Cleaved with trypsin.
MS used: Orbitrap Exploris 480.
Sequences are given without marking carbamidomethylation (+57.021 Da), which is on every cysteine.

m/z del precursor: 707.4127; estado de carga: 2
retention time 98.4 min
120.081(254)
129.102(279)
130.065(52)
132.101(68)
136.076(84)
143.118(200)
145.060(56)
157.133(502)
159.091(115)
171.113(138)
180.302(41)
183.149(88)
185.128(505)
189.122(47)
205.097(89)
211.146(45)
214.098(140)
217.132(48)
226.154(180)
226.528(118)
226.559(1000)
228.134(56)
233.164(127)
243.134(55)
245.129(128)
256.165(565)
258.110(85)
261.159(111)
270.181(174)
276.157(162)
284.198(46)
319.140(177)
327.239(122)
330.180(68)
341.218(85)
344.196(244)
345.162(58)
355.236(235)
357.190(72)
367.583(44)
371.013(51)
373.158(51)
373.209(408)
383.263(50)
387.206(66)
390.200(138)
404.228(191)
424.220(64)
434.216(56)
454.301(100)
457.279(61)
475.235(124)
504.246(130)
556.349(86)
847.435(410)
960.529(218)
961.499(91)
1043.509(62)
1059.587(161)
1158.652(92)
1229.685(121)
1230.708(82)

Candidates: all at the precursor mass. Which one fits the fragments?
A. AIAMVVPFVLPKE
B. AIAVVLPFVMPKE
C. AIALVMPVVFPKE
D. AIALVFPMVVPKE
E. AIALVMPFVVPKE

B

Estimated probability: 99%
Fragment matches: 120.081 imm F; 143.118 internal AV-CO; 157.133 a2; 171.113 internal AV; 183.149 internal LP-CO; 185.128 b2; 211.146 internal LP; 217.132 internal PF-CO; 226.154 internal PK; 245.129 internal PF; 256.165 b3; 270.181 internal AVV; 276.157 y2; 284.198 internal IAV; 327.239 a4; 344.196 internal PFV; 355.236 b4; 373.209 y3; 383.263 internal IAVV; 424.220 y7²⁺; 454.301 b5; 457.279 internal VLPF; 475.235 internal PFVM; 504.246 y4; 847.435 y7; 960.529 y8; 1059.587 y9; 1158.652 y10; 1229.685 y11